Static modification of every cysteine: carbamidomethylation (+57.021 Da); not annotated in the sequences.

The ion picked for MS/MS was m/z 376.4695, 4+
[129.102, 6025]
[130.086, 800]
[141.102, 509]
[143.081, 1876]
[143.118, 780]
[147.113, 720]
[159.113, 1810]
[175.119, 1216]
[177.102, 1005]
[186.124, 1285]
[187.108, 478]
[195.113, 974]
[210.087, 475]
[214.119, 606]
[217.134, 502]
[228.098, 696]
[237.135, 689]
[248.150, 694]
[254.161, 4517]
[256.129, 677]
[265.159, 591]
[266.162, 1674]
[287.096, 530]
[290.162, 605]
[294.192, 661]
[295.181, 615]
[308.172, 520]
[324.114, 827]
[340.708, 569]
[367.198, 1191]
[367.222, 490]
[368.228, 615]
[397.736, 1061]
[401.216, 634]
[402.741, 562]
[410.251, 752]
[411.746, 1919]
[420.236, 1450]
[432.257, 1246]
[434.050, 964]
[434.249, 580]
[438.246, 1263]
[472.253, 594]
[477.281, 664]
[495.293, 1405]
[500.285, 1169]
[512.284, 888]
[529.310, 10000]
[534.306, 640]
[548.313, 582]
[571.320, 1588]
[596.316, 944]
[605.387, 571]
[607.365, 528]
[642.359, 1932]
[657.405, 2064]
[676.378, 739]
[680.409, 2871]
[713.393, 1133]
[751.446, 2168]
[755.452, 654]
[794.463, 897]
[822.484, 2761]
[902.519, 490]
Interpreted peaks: 175.119: y(1) +R; 432.257: y(4) +GSL; 529.310: y(5) +P; 265.159: y(5)++; 657.405: y(6) +K; 794.463: y(7) +H; 397.736: y(7)++; 254.161: b(2) +RP; 438.246: b(4) +PS; 596.316: b(6) +TG; 512.284: y(5)-NH3; 237.135: b(2)-NH3; 420.236: b(4)-H2O; 410.251: a(4); 308.172: internal GIH
Peptide matches: {"RPPSTGIHKPGSLR": "near certain, 99%"}
PTMs: none
Precursor mass error: +0.8 ppm
Explained intensity: 35%
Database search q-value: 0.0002
Source protein: Protein cup (cup, Q9VMA3)
Protein positions: 293-306
Precursor neutral mass: 1501.849 Da
Order not fixed by the main ion series: R1-P2, P3-S4, T5-G6, G11-L13
Probably mixed in: VKGGSAAAAASSVAAGKKGYK/5 at m/z 376.61, with 147.113: y(1); 367.198: y(3); 495.293: y(4); 500.285: b(6); 571.320: b(7); 642.359: b(8); 680.409: y(6); 713.393: b(9); 751.446: y(7); 822.484: y(8)

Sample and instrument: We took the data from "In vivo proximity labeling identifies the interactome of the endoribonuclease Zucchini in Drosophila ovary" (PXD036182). The origin of the sample is Drosophila melanogaster. Sample conditions: material: ovary; extract: streptavidin-enriched biotinylated peptides. Digest: trypsin. Data were collected with HCD fragmentation on Orbitrap Eclipse.